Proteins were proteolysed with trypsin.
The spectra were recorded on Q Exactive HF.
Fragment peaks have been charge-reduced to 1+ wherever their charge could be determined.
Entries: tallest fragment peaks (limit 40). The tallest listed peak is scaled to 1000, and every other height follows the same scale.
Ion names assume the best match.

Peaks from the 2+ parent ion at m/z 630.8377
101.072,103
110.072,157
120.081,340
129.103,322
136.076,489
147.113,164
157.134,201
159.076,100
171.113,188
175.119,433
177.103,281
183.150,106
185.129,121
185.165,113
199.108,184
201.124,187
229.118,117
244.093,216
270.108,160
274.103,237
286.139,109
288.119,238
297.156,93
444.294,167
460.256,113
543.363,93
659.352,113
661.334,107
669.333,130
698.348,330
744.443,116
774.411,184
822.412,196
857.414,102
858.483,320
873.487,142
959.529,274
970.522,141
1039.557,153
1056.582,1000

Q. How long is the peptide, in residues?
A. Peptide length = 12 residues.

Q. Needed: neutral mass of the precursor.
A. 1259.661 Da, from (m/z − 1.00728) × 2.

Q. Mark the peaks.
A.
- Imm-F, 120.081
- y1, 175.119
- a2, 177.103
- y4, 444.294
- y5, 543.363
- y7, 744.443
- y8, 858.483
- y9, 959.529
- y10-NH3, 1039.557
- y10, 1056.582

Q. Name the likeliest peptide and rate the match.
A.
* GFPTNNSVGVLR, near certain

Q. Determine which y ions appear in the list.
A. y1, y4, y5, y7, y8, y9 and y10.

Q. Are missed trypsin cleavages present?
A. Missed sites: 0.